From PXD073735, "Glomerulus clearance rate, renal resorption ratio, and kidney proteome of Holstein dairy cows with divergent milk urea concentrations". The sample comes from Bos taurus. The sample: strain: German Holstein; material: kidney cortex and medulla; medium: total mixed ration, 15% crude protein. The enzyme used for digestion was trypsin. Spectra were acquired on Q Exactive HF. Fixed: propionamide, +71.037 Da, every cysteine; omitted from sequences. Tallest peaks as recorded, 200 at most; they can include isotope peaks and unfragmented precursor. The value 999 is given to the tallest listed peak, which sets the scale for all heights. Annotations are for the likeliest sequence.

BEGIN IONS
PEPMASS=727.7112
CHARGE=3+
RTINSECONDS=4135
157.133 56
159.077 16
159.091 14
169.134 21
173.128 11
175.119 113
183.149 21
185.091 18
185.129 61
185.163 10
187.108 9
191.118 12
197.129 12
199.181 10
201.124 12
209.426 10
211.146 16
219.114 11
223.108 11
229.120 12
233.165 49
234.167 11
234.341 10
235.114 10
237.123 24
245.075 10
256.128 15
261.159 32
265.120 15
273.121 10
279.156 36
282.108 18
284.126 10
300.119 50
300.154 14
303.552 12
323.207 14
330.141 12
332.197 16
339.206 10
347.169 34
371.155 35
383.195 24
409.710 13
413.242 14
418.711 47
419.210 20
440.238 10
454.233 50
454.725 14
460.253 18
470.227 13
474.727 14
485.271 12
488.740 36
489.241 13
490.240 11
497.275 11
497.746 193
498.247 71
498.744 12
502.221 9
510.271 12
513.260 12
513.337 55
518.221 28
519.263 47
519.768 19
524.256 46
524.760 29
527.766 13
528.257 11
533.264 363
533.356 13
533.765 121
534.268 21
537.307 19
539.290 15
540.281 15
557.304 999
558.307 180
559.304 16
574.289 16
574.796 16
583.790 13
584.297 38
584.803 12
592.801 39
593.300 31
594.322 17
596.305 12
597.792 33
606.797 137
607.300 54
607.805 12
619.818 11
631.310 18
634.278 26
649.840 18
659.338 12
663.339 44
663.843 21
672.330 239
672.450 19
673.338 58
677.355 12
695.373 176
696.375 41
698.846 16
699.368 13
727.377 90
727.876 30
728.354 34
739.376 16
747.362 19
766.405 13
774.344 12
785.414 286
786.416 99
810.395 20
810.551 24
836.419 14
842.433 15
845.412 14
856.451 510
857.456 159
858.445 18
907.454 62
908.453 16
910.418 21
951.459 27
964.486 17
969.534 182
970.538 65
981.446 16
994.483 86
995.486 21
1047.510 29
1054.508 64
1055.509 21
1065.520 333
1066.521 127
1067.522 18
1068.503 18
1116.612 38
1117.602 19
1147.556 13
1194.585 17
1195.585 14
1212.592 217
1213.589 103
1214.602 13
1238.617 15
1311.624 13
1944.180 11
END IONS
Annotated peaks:
175.119  y1
347.169  y3
460.253  y4
557.304  y5
279.156  y5++
672.330  y6
785.414  y7
856.451  y8
969.534  y9
485.271  y9++
1116.612  y10
594.322  y11++
159.077  b2
256.128  b3
596.305  b6
695.373  b7
994.483  b10
497.746  b10++
1065.520  b11
533.264  b11++
1212.592  b12
606.797  b12++
663.339  b13++
273.121  y2-NH3
330.141  y3-NH3
539.290  y5-H2O
540.281  y5-NH3
677.355  b7-H2O
488.740  b10-H2O++
1047.510  b11-H2O
524.256  b11-H2O++
1194.585  b12-H2O
597.792  b12-H2O++
157.133  int(IA-CO)
169.134  int(VP-CO)
183.149  int(PL-CO)
185.091  int(PS)
185.129  int(IA)
191.118  int(AF-CO)
197.129  int(VP)
201.124  int(LD-CO)
211.146  int(PL)
219.114  int(AF)
229.120  int(LD)
233.165  int(FI-CO)
261.159  int(FI)
282.108  int(PSD-H2O)
300.119  int(PSD)
300.154  int(ALD)
323.207  int(PPK)
332.197  int(AFI)
371.155  int(PSDA)
383.195  int(DPLG)
413.242  int(IALD)
518.221  int(PSDAF)
631.310  int(PSDAFI)
234.167  int(FI-CO) M+1
489.241  b10-H2O++ M+1
498.247  b10++ M+1
498.744  b10++ M+2
524.760  b11-H2O++ M+1
533.765  b11++ M+1
534.268  b11++ M+2
558.307  y5 M+1
607.300  b12++ M+1
607.805  b12++ M+2
663.843  b13++ M+1
673.338  y6 M+1
696.375  b7 M+1
786.416  y7 M+1
857.456  y8 M+1
970.538  y9 M+1
995.486  b10 M+1
1066.521  b11 M+1
1067.522  b11 M+2
1195.585  b12-H2O M+1
1213.589  b12 M+1
1214.602  b12 M+2
Proposed sequence: TGPPKDVPSDAFIALDPLGDR
P(correct): 98%
Formula: C97H153N25O32 | Backbone bonds with an ion: 14 of 20 | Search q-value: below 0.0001 | Species: Bos taurus